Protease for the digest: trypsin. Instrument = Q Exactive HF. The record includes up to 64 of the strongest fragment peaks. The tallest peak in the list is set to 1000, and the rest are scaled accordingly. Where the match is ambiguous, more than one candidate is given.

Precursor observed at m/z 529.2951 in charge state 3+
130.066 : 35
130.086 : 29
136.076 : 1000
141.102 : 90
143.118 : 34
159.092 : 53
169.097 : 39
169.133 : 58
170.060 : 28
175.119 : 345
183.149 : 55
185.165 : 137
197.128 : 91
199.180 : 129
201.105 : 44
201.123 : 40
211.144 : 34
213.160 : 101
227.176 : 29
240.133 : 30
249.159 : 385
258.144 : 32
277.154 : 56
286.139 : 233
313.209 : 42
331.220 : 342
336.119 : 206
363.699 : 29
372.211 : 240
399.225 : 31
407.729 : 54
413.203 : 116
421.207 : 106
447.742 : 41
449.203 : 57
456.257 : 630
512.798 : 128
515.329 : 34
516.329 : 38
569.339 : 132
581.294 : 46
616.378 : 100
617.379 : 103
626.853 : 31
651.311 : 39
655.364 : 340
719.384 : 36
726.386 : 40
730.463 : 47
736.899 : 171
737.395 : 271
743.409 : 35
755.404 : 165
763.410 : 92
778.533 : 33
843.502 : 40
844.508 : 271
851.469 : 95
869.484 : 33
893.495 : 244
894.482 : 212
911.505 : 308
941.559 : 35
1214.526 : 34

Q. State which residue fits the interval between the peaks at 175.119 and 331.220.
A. The match is arginine (R): gap 156.101, residue mass 156.101.

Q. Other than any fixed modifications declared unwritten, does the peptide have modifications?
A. No.

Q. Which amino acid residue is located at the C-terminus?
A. Arginine (R)

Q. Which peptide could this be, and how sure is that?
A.
- IYGDIIPAPLSDRR, 99%

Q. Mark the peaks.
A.
175.119	y1
331.220	y2
743.409	y6
372.211	y6^2+
407.729	y7^2+
911.505	y8
456.257	y8^2+
512.798	y9^2+
569.339	y10^2+
626.853	y11^2+
655.364	y12^2+
736.899	y13^2+
277.154	b2
449.203	b4
313.209	y2-H2O
726.386	y6-NH3
363.699	y6-NH3^2+
893.495	y8-H2O
894.482	y8-NH3
447.742	y8-NH3^2+
249.159	a2
421.207	a4
141.102	internal PA-CO
169.097	internal PA
183.149	internal IP-CO
199.180	internal II-CO
201.123	internal LS
211.144	internal IP
227.176	internal II
286.139	internal GDI
336.119	internal YGD
399.225	internal GDII
413.203	internal PLSD
581.294	internal PAPLSD
136.076	Y immonium
737.395	y13^2+ isotope

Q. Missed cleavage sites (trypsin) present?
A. Uncut after R13; total 1.

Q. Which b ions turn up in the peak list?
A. b2 and b4.